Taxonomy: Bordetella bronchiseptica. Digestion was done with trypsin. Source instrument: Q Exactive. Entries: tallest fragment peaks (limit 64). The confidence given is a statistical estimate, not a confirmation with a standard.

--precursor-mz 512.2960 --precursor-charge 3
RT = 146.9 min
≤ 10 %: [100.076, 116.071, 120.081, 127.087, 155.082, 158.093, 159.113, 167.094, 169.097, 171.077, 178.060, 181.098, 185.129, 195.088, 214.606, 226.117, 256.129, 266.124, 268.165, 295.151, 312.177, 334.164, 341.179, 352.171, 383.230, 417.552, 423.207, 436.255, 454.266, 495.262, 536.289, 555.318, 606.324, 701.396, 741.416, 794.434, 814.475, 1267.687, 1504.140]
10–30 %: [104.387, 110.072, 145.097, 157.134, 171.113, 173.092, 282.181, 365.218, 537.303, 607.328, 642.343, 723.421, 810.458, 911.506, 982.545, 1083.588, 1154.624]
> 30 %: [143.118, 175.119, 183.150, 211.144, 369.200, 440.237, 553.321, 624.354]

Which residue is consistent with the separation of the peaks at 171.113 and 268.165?
Subtraction gives 97.052, which matches the residue mass of proline (P) (97.053).

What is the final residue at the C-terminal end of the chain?
Residue: arginine (R).

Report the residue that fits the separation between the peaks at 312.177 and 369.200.
Peak-to-peak difference 57.023; matches glycine (G), residue mass 57.021.

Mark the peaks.
y1+: 175.12
y2+: 312.18
y3+: 369.20
y4+: 440.24
y5+: 553.32
y6+: 624.35
y7+: 723.42
y8+: 810.46
y11+: 1083.59
y12+: 1154.62
y13+: 1267.69
b2+: 171.11
b3+: 268.17
b10+: 911.51
b11+: 982.55
y1-NH3+: 158.09
y2-NH3+: 295.15
y3-NH3+: 352.17
y4-NH3+: 423.21
y5-NH3+: 536.29
y6-NH3+: 607.33
b9-H2O+: 794.43
a2+: 143.12
int AT-CO: 145.10
int AT-H2O: 155.08
int LA-CO: 157.13
int GH-CO: 167.09
int AT: 173.09
int IP-CO: 183.15
int LA: 185.13
int GH: 195.09
int IP: 211.14
int AGH: 266.12
int PLA: 282.18
int PLAT: 383.23
int PLATA: 454.27
immonium H: 110.07

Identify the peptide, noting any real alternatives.
GIPLATATSVALAGHR (near certain)

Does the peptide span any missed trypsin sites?
It has none.